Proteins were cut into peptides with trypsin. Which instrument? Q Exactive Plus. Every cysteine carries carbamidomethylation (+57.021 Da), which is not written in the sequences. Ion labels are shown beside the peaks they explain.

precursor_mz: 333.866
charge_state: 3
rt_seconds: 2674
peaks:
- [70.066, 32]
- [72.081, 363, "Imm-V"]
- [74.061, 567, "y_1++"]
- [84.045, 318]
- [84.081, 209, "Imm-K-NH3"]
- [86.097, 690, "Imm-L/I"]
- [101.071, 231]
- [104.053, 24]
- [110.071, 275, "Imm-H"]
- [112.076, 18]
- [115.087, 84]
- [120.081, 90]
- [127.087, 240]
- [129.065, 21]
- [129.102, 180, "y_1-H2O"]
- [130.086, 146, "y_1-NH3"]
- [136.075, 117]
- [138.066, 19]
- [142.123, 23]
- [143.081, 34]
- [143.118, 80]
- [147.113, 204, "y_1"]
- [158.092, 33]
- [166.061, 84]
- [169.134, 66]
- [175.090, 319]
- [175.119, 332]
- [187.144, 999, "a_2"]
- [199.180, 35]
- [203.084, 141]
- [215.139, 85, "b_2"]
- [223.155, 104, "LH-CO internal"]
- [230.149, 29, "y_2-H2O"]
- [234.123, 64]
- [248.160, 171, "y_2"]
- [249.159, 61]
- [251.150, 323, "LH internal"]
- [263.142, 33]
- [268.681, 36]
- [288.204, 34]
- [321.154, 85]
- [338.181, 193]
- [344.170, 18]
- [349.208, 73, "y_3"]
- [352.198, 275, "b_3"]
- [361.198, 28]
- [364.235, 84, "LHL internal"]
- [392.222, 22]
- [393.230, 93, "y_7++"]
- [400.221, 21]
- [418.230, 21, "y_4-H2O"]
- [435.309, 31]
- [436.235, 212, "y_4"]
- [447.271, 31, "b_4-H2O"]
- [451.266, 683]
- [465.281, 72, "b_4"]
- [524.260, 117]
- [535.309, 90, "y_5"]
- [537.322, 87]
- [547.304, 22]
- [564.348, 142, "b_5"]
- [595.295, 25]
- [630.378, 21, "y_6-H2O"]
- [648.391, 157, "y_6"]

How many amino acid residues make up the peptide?
9 residues long.

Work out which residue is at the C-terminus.
Lysine (K).

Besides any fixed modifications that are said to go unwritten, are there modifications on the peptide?
No, nothing to report.

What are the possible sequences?
* TLHLVSTTK (high)

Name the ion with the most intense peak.
The peak at m/z 187.144 is assigned to a_2, which represents the first 2 residues (TL), charge 1+, minus CO.

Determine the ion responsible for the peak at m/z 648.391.
The peak at m/z 648.391 is assigned to y_6, which represents the last 6 residues (LVSTTK), charge 1+.

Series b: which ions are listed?
b2, b3, b4 and b5.